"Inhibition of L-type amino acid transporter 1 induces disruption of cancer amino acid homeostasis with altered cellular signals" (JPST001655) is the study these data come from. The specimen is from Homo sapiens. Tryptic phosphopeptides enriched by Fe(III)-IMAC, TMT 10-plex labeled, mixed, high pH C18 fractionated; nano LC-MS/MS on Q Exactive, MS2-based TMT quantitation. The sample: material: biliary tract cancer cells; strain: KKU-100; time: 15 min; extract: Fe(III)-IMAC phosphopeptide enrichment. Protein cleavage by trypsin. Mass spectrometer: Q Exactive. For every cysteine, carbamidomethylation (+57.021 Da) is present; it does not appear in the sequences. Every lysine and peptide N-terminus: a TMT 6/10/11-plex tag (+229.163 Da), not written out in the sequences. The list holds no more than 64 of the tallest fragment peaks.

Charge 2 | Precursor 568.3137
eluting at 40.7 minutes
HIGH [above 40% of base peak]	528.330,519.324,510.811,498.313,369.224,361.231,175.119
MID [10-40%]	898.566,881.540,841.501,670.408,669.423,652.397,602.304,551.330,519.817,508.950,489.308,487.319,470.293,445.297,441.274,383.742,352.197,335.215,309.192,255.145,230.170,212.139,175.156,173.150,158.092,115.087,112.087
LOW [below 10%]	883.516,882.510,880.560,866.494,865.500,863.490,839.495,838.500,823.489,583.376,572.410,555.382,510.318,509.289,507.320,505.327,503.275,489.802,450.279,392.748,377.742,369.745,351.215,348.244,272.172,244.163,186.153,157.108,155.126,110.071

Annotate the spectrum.
y1: 175.119
y2: 272.172
y3: 369.224
b2: 487.319
y1-H2O: 157.108
y1-NH3: 158.092
y2-NH3: 255.145
y3-H2O: 351.215
y3-NH3: 352.197
y5-H3PO4: 551.330
b2-NH3: 470.293
b3-NH3: 583.376
b4-H3PO4: 669.423
b4-H3PO4 2+: 335.215
b5-H3PO4 2+: 383.742
a3: 572.410
parent-H3PO4 2+: 519.324
immonium R-NH3: 112.087
whole tag: 230.170

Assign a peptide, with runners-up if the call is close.
TRLS[Phospho]PPR [secure]

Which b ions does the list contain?
b2.